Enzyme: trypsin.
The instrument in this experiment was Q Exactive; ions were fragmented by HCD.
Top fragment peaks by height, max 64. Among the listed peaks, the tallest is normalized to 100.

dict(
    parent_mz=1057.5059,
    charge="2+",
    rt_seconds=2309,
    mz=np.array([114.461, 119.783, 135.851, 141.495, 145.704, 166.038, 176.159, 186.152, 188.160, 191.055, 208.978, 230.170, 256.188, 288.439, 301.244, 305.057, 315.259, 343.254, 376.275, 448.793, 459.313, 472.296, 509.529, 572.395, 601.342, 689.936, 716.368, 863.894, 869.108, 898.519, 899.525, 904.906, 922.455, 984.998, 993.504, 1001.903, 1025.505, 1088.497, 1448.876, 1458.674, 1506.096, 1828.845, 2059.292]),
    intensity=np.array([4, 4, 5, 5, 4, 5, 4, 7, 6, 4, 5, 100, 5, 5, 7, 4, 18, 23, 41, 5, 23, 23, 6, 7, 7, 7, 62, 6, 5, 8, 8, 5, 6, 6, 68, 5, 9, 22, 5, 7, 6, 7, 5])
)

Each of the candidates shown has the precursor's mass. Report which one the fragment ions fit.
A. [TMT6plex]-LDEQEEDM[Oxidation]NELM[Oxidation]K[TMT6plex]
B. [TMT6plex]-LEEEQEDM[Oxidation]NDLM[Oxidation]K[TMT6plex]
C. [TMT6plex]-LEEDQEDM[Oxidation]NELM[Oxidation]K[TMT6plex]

C

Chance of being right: 0.99
Identified fragments:
whole tag 230.170
a1+ 315.259
b1+ 343.254
y1+ 376.275
y2-CH4SO+ 459.313
b2+ 472.296
y3-CH4SO+ 572.395
b3+ 601.342
b4+ 716.368
precursor-CH4SO++ 1025.505
b7+ 1088.497